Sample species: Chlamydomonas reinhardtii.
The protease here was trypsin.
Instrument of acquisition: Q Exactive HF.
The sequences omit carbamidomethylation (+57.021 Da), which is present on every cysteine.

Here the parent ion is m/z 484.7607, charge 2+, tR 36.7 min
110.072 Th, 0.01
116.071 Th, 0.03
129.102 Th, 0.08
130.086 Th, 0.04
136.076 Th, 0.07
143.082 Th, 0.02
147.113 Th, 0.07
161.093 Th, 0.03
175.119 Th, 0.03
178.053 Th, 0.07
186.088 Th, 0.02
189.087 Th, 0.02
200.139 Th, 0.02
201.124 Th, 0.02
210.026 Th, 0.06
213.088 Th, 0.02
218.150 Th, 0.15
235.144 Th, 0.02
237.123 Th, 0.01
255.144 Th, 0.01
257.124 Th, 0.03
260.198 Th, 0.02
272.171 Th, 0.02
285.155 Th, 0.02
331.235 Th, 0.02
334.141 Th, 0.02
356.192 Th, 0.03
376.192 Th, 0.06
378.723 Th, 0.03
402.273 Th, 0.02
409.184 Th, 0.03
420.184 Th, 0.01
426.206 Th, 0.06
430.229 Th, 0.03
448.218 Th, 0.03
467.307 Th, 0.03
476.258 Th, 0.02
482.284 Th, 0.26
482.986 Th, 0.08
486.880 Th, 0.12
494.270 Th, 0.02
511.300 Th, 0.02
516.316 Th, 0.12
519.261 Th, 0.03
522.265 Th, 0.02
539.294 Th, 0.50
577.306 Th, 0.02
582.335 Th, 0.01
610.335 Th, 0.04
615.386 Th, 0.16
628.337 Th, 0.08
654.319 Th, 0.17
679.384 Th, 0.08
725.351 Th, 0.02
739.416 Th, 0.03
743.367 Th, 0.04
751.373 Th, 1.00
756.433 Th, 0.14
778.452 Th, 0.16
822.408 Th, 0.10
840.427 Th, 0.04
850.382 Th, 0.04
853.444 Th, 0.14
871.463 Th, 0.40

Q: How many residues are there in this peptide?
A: Residues: 9.

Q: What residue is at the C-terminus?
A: Lysine [K].

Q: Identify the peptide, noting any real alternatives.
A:
1. PDGRLPDAK [0.99]

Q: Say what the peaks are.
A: [(129.102, "y1-H2O"), (130.086, "y1-NH3"), (147.113, "y1"), (200.139, "y2-H2O"), (201.124, "y2-NH3"), (213.088, "b2"), (218.150, "y2"), (376.192, "b7++"), (378.723, "y7++"), (409.184, "b4-NH3"), (426.206, "b4"), (430.229, "y4"), (511.300, "a5"), (522.265, "b5-NH3"), (539.294, "b5"), (739.416, "y7-NH3"), (751.373, "b7"), (756.433, "y7"), (822.408, "b8"), (853.444, "y8-H2O"), (871.463, "y8")]

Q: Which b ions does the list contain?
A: b2, b4, b5, b7 and b8.

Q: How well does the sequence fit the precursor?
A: Calculation gives m/z 484.7616, hence an error of -1.9 ppm.

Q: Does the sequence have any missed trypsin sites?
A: 1, on the C-terminal side of R4.

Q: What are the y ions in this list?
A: y1, y2, y4, y7 and y8.